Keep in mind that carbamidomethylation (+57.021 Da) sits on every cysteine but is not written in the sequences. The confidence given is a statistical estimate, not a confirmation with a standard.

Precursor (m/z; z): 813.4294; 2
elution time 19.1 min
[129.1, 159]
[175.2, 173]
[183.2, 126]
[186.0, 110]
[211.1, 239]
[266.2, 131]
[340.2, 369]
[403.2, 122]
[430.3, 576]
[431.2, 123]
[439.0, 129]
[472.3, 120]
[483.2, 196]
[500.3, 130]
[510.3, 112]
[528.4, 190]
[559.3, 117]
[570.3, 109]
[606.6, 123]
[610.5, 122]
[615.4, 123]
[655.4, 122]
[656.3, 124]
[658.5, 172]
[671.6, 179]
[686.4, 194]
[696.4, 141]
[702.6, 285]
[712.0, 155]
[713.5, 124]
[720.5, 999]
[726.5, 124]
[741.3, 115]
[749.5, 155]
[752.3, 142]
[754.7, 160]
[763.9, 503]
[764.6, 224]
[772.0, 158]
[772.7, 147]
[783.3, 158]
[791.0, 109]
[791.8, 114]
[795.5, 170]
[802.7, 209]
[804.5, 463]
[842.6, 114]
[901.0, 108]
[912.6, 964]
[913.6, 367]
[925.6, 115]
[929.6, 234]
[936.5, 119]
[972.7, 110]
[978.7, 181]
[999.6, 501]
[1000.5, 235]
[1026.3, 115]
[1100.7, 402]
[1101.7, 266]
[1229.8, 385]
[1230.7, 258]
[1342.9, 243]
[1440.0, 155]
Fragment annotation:
m/z 720.5: y13^2+
m/z 912.6: y8
m/z 430.3: y4
m/z 763.9: y14^2+
m/z 999.6: y9
m/z 804.5: parent-H2O^2+
m/z 1100.7: y10
m/z 1229.8: y11
m/z 913.6: y8 13C
m/z 1101.7: y10 13C
m/z 1230.7: y11 13C
m/z 1342.9: y12
m/z 1000.5: y9 13C
m/z 686.4: y6
m/z 175.2: y1
m/z 1440.0: y13
m/z 696.4: b7-H2O
m/z 266.2: b3-H2O
m/z 500.3: y9^2+
m/z 726.5: b14^2+
m/z 431.2: y4 13C
m/z 615.4: y11^2+
Peptide: VSPLETSPEQKPASR, probability 99%
Formula: C69H116N20O25
Calculated monoisotopic mass: 1624.8420 Da
Intensity explained: 54%
Bond coverage: 10 of 14
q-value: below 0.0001
Protein: Transmembrane protein (TGME49_216060, A0A125YJI6)
Position in protein: 308-322
Taxon: Toxoplasma gondii

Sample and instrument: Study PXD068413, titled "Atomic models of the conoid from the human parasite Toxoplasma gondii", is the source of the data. Species of origin: Toxoplasma gondii. Isolated conoid preparation run on 12% Bis-Tris SDS-PAGE, lanes cut into three sections and pooled, in-gel trypsin digestion; 2 h gradient on C18 CSH nanocolumn, Orbitrap Eclipse OT-IT-HCD. Proteins were cut into peptides with trypsin. Acquisition was done on Orbitrap Eclipse. Expect fragment mass errors of up to 0.5 m/z.